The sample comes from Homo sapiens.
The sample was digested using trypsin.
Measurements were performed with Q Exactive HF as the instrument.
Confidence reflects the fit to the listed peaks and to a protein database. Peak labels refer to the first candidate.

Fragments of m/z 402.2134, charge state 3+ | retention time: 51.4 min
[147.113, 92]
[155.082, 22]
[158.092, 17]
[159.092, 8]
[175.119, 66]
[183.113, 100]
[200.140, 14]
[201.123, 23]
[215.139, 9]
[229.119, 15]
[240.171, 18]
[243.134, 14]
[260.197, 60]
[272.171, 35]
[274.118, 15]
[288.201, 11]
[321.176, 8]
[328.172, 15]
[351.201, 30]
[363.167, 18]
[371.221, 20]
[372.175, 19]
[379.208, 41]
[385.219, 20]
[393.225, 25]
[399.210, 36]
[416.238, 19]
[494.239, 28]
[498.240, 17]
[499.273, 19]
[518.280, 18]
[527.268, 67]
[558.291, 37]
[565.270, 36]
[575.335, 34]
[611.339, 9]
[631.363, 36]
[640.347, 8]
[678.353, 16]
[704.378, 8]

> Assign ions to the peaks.
175.119 -> y_1 +R | 379.208 -> y_3 +GF | 494.239 -> y_4 +D | 565.270 -> y_5 +A | 678.353 -> y_6 +I | 328.172 -> b_3 +RNG | 399.210 -> b_4 +A | 527.268 -> b_5 +Q | 640.347 -> b_6 +I | 158.092 -> y_1-NH3 | 499.273 -> a_5

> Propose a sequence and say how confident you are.
RNGAQIADGFR
Posterior probability: 0.99

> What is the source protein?
RNA-binding protein 34 (RBM34, P42696), residues 262 to 272.